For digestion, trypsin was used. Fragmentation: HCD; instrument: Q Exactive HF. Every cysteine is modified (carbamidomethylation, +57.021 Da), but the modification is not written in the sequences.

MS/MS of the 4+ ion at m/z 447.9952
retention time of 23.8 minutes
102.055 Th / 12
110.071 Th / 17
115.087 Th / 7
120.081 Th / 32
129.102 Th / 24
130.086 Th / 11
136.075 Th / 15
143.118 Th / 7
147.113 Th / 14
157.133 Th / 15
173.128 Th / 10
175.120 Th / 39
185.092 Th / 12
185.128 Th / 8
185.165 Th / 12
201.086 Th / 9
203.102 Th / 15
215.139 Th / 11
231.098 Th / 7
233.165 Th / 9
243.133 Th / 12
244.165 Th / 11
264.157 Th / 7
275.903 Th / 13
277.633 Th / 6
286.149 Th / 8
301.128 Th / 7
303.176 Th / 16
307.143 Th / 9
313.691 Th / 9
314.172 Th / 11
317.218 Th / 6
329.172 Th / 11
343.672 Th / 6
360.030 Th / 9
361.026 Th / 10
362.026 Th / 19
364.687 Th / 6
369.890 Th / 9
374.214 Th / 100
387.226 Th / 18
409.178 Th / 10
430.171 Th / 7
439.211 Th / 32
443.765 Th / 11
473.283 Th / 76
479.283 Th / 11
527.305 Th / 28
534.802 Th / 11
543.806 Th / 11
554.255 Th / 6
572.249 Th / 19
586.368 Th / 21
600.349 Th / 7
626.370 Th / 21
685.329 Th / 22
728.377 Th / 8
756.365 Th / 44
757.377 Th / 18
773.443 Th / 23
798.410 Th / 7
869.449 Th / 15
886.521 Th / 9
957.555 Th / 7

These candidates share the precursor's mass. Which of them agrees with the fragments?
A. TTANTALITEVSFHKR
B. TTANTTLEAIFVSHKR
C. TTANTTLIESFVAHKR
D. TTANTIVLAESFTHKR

B - TTANTTLEAIFVSHKR. Match counts for b and y ions: 4 for A, 14 for B, 4 for C and 2 for D.

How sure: high
Assigned peaks:
102.055: Imm-E
110.071: Imm-H
120.081: Imm-F
175.120: y1
185.092: b2-H2O
203.102: b2
264.157: y4++
313.691: y5++
314.172: internal LEA
387.226: y6++
443.765: y7++
479.283: y8++
527.305: y4
534.802: y9-H2O++
543.806: y9++
600.349: y10++
626.370: y5
773.443: y6
886.521: y7
957.555: y8